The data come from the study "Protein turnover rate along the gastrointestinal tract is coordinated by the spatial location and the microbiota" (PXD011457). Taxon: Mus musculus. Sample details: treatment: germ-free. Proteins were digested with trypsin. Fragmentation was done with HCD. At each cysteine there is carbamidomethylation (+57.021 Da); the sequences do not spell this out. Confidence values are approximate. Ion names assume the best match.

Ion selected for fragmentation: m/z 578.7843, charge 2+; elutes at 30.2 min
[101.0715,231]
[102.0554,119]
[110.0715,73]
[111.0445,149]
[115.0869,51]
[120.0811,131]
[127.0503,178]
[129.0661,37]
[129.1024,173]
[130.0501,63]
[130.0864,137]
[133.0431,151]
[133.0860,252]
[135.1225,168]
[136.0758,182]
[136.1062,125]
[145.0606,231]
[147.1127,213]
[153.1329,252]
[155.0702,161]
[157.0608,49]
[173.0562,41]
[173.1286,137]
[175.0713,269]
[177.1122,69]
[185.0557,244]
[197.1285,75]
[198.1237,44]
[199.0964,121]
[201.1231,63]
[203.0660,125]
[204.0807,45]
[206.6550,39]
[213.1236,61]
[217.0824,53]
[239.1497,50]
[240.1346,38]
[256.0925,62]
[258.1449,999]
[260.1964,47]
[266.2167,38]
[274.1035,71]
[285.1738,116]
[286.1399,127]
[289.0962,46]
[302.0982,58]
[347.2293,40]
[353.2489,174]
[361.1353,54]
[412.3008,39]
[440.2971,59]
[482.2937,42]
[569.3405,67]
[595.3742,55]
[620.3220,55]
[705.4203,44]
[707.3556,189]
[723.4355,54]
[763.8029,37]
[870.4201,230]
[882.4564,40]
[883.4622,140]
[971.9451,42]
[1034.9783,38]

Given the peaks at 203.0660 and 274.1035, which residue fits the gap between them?
It works out to 71.0375, which fits alanine (A) (residue mass 71.0371).

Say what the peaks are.
a2: 175.0713
y1: 153.1329
b2-H2O: 185.0557
imm Q: 101.0715
y3: 353.2489
y1-H2O: 135.1225
imm C(cam): 133.0431
y7: 883.4622
b2: 203.0660
y1-NH3: 136.1062
imm E: 102.0554
b3: 274.1035
b3-H2O: 256.0925
y5: 595.3742
y6: 723.4355
y6-H2O: 705.4203
y4: 482.2937
y2: 266.2167

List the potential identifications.
DSACQLESLK(+6)
Est. probability: 99%

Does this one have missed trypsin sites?
It has none.